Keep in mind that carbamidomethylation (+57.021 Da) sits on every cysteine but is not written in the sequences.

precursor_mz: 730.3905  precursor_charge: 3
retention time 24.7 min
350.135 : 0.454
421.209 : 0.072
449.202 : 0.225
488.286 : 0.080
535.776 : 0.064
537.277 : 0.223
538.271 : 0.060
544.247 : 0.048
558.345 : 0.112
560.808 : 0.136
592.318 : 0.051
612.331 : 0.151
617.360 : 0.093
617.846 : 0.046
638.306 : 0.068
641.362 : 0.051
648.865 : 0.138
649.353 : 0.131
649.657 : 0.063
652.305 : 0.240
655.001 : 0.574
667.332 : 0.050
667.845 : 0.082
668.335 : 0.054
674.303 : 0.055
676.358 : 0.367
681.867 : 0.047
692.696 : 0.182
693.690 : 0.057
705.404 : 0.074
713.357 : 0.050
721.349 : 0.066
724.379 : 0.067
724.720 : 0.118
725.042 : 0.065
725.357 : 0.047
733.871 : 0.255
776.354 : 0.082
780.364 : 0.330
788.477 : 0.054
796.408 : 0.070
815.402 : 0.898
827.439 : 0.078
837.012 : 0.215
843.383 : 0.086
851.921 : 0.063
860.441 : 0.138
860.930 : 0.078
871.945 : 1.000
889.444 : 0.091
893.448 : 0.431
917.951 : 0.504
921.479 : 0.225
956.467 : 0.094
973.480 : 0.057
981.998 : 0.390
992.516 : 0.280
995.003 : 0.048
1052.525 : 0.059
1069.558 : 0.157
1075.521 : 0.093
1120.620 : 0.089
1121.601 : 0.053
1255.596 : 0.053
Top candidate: LLKDQNDEIKVLQDSAFGR (prob. 99%)
Chemical formula: C95H157N27O32; Calculated monoisotopic mass: 2188.1488 Da; Error: +0.4 ppm; Bond coverage: 13 of 18; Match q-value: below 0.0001; Taxon: Myxococcus xanthus; Observed mass: 2188.150 Da; Order not shown by the fragments: N6-D7, S15-R19
Peak annotations:
y5	537.277
y6	652.305
y7	780.364
y8	893.448
y9	992.516
y10	1120.620
y10²⁺	560.808
y11²⁺	617.360
y12²⁺	681.867
y14²⁺	796.408
y15²⁺	860.441
y16²⁺	917.951
y17²⁺	981.998
y17³⁺	655.001
y18³⁺	692.696
b8	956.467
b9	1069.558
b11²⁺	648.865
b12²⁺	705.404
y15-NH3²⁺	851.921
y17-NH3²⁺	973.480
b9-NH3	1052.525
prec-H2O³⁺	724.379
prec-NH3³⁺	724.720

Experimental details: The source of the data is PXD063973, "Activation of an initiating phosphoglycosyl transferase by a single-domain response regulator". Derived from Myxococcus xanthus DK 1622. Sample conditions: strain: DK1622 background; material: cells. The enzyme used for digestion was trypsin. Instrument used: Orbitrap Exploris 480. Fragmentation used: HCD.